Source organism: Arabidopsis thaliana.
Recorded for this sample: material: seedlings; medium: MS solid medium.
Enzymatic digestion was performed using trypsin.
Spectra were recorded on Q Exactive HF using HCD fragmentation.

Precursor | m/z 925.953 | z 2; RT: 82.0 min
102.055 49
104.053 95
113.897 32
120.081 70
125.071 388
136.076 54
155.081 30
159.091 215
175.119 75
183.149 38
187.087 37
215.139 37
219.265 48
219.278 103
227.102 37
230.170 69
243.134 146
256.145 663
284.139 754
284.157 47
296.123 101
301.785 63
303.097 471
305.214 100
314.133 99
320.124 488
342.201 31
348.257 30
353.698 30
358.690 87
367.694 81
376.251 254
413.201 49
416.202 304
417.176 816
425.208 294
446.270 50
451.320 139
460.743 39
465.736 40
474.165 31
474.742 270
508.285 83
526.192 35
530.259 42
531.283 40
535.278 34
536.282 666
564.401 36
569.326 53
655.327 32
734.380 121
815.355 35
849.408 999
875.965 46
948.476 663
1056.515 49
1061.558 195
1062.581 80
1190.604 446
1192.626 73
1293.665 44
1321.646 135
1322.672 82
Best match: (tmtpro)-AC(cam)PTDVLEMIPWD (prob. 0.99)
Calculated monoisotopic mass: 1849.8915 Da
Explained intensity: 68%
Taxon: Arabidopsis thaliana
Measured neutral mass: 1849.891 Da
Specificity: one end was not made by the enzyme
Fragment ions:
849.408	b5
417.176	y3
284.139	internal PW
536.282	b2
256.145	internal PW-CO
948.476	b6
320.124	y2
1190.604	b8
376.251	b1
159.091	immonium W
1061.558	b7
243.134	internal LE
1321.646	b9
734.380	b4
296.123	internal PTD-H2O
305.214	cleaved tag
314.133	internal PTD
104.053	immonium M
508.285	a2
102.055	immonium E
413.201	internal PTDV
530.259	y4
215.139	internal LE-CO
655.327	internal PTDVLE
342.201	internal VLE
474.165	internal C(cam)PTD
348.257	a1